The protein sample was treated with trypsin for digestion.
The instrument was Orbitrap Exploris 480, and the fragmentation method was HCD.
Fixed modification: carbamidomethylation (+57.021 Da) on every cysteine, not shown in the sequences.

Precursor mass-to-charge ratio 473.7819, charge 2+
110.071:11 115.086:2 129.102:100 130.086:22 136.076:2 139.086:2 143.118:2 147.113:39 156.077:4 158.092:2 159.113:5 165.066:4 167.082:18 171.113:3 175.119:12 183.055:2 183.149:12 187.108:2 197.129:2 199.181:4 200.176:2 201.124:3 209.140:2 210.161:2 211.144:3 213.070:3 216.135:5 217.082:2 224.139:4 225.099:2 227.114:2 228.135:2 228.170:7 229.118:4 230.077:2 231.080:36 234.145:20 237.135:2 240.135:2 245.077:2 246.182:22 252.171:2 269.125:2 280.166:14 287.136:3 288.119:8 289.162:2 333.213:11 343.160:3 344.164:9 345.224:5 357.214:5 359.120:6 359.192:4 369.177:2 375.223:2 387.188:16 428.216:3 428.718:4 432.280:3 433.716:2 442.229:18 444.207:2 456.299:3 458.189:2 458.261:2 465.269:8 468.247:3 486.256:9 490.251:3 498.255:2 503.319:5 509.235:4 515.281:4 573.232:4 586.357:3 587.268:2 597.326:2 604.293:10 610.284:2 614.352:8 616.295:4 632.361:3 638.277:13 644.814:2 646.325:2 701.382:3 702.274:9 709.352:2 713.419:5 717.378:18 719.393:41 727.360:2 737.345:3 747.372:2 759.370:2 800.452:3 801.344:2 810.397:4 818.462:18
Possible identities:
1) KVSEAVVSK [almost certain, 99%]
Elemental formula: C41H75N11O14
Theoretical neutral mass: 945.5495 Da
Explained intensity: 49%
Bond coverage: 8 of 8
Neutral mass: 945.549 Da
Order not fixed by the main ion series: none
Labelled peaks: 147.113 -> y1 +K | 234.145 -> y2 +S | 333.213 -> y3 +V | 432.280 -> y4 +V | 503.319 -> y5 +A | 632.361 -> y6 +E | 719.393 -> y7 +S | 818.462 -> y8 +V | 228.170 -> b2 +KV | 515.281 -> b5 +SEA | 614.352 -> b6 +V | 713.419 -> b7 +V | 357.214 -> b7^2 | 800.452 -> b8 +S | 129.102 -> y1-H2O | 130.086 -> y1-NH3 | 216.135 -> y2-H2O | 701.382 -> y7-H2O | 210.161 -> b2-H2O | 211.144 -> b2-NH3 | 498.255 -> b5-NH3 | 597.326 -> b6-NH3 | 200.176 -> a2 | 586.357 -> a6 | 465.269 -> precursor-NH3^2 | 288.119 -> int SEA | 387.188 -> int VSEA